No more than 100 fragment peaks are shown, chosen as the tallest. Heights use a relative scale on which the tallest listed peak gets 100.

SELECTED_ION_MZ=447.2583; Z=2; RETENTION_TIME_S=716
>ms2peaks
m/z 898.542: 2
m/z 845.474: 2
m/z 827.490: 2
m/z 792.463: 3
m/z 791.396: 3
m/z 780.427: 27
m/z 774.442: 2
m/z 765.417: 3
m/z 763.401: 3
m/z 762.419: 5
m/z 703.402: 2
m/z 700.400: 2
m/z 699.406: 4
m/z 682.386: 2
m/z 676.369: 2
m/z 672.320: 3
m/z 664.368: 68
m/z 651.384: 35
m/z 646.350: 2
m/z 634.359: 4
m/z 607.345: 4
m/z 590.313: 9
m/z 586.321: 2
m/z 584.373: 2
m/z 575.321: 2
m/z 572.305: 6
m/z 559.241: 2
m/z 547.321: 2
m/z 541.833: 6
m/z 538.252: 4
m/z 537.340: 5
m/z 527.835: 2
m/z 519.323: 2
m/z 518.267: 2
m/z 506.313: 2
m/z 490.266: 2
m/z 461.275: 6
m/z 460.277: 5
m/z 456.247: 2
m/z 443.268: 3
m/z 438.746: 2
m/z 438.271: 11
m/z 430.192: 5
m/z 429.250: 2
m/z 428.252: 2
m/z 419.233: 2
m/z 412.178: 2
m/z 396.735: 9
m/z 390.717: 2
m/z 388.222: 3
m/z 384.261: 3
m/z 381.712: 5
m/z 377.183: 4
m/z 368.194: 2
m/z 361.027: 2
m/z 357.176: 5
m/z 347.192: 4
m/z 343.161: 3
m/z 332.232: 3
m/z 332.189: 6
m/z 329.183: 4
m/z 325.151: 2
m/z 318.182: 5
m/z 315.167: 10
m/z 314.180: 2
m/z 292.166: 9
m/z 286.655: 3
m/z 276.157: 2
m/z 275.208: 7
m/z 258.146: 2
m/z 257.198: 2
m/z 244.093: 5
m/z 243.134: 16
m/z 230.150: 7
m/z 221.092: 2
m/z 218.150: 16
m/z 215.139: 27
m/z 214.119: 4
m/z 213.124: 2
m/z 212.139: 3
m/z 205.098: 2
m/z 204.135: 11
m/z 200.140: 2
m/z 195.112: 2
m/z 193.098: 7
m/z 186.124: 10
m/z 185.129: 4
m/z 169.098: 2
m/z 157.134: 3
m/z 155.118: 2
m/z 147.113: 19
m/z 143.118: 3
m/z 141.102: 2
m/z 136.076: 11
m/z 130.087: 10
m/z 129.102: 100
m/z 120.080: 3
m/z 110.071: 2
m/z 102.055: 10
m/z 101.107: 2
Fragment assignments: imm(K) = 101.107; imm(E) = 102.055; imm(F) = 120.080; y1-H2O = 129.102; y1-NH3 = 130.087; y1 = 147.113; y2-H2O = 200.140; b2-H2O = 212.139; b2-NH3 = 213.124; y2 = 218.150; b2 = 230.150; int. GFL = 318.182; y3-H2O = 329.183; y3 = 347.192; y7-NH3++ = 388.222; y7++ = 396.735; parent-NH3++ = 438.746; y4 = 460.277; b5 = 547.321; y5 = 607.345; y6 = 664.368; b6 = 676.369; y7 = 792.463
Possible identities:
#1 TKGFLEAK (confidence 99%)
Theoretical neutral mass: 892.5018 Da; Precursor error: +0.3 ppm; Bonds covered: 7 of 7; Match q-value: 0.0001; From protein: Global nitrogen regulator NrpR (nrpR, Q6LZL7); Protein positions: 301-308; Organism: Methanococcus maripaludis; Order taken from the database: none

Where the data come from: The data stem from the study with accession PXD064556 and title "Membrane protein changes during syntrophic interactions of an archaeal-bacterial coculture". The study covers Nitratidesulfovibrio vulgaris str. Hildenborough and Methanococcus maripaludis S2. Recorded for this sample: treatment: monoculture; material: whole cells; medium: CCMA medium, anaerobic, 37 °C; time: stationary phase. The protein sample was treated with trypsin for digestion. Instrument used: Orbitrap Exploris 480. Fragmentation used: HCD.